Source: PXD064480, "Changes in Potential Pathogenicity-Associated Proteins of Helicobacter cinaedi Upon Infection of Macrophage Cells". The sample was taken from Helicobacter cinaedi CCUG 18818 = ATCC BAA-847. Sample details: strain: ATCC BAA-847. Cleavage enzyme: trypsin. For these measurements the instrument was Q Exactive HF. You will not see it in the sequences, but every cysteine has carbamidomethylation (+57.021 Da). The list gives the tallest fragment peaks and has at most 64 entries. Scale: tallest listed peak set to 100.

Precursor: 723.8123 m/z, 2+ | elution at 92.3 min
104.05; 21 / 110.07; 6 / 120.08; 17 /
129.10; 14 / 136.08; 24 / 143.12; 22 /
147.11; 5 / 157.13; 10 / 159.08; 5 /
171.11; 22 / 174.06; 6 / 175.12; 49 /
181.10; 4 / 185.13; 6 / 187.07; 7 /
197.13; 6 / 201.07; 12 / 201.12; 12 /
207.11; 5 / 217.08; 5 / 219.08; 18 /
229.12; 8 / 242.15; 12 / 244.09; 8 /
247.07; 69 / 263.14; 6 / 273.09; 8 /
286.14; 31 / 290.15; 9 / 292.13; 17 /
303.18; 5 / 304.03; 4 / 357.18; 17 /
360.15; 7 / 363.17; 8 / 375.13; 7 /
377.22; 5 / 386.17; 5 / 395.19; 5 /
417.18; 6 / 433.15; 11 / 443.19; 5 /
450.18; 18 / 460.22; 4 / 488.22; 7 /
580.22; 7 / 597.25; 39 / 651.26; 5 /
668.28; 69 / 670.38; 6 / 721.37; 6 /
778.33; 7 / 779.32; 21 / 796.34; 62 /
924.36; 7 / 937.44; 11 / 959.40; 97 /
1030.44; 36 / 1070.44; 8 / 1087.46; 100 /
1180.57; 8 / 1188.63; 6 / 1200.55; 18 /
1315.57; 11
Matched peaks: 104.05 -> imm(M), 120.08 -> imm(F), 136.08 -> imm(Y), 143.12 -> LG-CO internal, 171.11 -> LG internal, 175.12 -> y1, 201.12 -> DL-CO internal, 219.08 -> a2, 229.12 -> DL internal, 242.15 -> LGA internal, 247.07 -> b2, 286.14 -> DLG internal, 290.15 -> y2, 292.13 -> YQ internal, 357.18 -> DLGA internal, 360.15 -> b3, 363.17 -> AYQ internal, 417.18 -> b4, 433.15 -> y3-NH3, 450.18 -> y3, 460.22 -> a5, 488.22 -> b5, 580.22 -> y4-NH3, 597.25 -> y4, 651.26 -> y5-NH3, 668.28 -> y5, 778.33 -> y6-H2O, 779.32 -> y6-NH3, 796.34 -> y6, 959.40 -> y7, 1030.44 -> y8, 1070.44 -> y9-NH3, 1087.46 -> y9, 1200.55 -> y10, 1315.57 -> y11
Top hit: MDLGAYQAFCDR
Certainty: high, 99%
PTMs: only the fixed ones; Chemical formula: C61H91N17O20S2; Calculated monoisotopic mass: 1445.6068 Da; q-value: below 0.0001; Residues the ladder does not order: none